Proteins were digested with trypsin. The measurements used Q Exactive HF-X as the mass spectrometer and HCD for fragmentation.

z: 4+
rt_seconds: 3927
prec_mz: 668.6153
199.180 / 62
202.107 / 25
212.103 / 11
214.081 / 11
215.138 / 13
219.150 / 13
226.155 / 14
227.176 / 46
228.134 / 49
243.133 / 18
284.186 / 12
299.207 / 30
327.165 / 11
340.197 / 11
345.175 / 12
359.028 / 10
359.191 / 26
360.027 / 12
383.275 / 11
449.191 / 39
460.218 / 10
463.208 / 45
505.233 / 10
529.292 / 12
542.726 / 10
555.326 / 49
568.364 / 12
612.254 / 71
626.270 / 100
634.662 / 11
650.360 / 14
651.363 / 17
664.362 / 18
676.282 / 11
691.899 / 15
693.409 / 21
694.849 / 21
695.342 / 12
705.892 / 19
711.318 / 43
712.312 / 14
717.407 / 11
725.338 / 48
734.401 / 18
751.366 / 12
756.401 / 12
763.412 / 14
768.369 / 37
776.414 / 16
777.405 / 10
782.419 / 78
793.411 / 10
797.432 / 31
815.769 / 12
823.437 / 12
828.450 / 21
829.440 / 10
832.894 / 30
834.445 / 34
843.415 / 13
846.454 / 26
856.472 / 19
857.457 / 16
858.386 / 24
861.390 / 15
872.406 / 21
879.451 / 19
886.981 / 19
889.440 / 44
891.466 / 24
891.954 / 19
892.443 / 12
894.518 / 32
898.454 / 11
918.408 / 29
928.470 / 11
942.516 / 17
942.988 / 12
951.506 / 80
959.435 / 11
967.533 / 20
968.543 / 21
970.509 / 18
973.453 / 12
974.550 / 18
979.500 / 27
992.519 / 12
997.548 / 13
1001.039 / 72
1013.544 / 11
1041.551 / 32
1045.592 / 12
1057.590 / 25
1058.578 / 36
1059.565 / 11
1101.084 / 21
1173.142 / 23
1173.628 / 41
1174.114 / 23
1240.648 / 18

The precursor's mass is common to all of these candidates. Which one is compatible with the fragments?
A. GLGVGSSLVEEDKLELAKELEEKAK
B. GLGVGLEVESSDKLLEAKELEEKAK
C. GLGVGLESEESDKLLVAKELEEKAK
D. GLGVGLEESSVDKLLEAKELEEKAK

Answer: A
The counts of b and y ions that match are 16 for A, 9 for B, 9 for C and 9 for D.

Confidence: confident
Assigned peaks: y_16^2 (951.506); y_21^3 (782.419); y_17^2 (1001.039); b_3 (228.134); y_23^3 (834.445); y_7 (846.454); y_18^2 (1057.590); y_21^2 (1173.142); y_19^2 (1101.084); y_7-18 (828.450); y_15^2 (886.981); precursor-17^4 (664.362); y_19^3 (734.401); y_8 (974.550); y_16-18^2 (942.516); y_12-18^2 (691.899); y_20^3 (763.412); y_9 (1045.592); y_17-17^2 (992.519); int. GSSL (345.175); y_16-17^2 (942.988); y_6 (717.407); y_16^3 (634.662); y_7-17 (829.440)